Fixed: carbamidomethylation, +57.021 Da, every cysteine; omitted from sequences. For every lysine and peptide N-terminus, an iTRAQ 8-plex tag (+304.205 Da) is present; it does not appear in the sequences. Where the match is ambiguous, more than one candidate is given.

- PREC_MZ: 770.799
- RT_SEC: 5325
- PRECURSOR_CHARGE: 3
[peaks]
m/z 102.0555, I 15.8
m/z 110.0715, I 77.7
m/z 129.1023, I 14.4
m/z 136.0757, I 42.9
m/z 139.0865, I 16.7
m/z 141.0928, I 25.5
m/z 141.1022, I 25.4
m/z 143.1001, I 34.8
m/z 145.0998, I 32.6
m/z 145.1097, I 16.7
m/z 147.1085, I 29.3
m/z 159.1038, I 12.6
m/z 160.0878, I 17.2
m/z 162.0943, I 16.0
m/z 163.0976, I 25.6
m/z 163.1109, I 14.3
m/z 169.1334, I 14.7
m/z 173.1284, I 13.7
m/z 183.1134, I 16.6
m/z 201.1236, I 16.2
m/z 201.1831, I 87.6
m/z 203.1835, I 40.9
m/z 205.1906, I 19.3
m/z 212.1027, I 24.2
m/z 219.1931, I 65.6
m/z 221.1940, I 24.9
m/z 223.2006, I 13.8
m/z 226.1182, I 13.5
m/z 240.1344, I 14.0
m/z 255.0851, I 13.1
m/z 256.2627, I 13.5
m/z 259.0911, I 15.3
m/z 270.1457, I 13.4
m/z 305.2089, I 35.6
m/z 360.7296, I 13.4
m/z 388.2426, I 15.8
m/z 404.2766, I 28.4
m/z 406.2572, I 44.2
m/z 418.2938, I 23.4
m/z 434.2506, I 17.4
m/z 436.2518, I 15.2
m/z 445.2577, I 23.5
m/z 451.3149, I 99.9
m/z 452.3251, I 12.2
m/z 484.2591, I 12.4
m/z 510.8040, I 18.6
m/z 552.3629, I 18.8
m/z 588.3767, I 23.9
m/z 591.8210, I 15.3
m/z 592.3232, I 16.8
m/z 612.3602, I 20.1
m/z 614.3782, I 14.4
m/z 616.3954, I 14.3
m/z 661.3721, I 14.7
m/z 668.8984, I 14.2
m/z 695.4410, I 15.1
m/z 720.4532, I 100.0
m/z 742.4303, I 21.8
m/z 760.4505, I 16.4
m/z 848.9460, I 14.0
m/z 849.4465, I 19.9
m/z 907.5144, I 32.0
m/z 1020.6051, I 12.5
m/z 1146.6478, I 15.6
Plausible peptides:
1. TPIGSFLGSLSLLPATK - 99%
Modifications: only the fixed ones
Formula: C93[13C]14H180N24[15N]2O29
Calculated mass: 2309.3820 Da
Cleavages seen: 8 of 16
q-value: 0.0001
Source protein: Acetyl-CoA acetyltransferase, mitochondrial (ACAT1, P24752)
Residues: 50-66
Species: Homo sapiens
Neutral mass: 2309.375 Da
Stretches of unproven order: P2-I3, G4-S5, G8-L13, P14-A15
Identified fragments: 270.1457: int PAT | 305.2089: intact tag | 360.7296: y4(2+) | 406.2572: b1 | 451.3149: y1 | 552.3629: y2 | 616.3954: b3 | 720.4532: y4 | 742.4303: b5-18 | 760.4505: b5 | 907.5144: b6 | 1020.6051: b7 | 1146.6478: b9-18

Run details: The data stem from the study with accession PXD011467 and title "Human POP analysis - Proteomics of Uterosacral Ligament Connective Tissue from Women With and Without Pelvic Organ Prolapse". In terms of species, the sample is from Homo sapiens. Conditions of this sample: material: uterosacral ligament connective tissue. The enzyme used for digestion was trypsin. Instrument used: Q Exactive.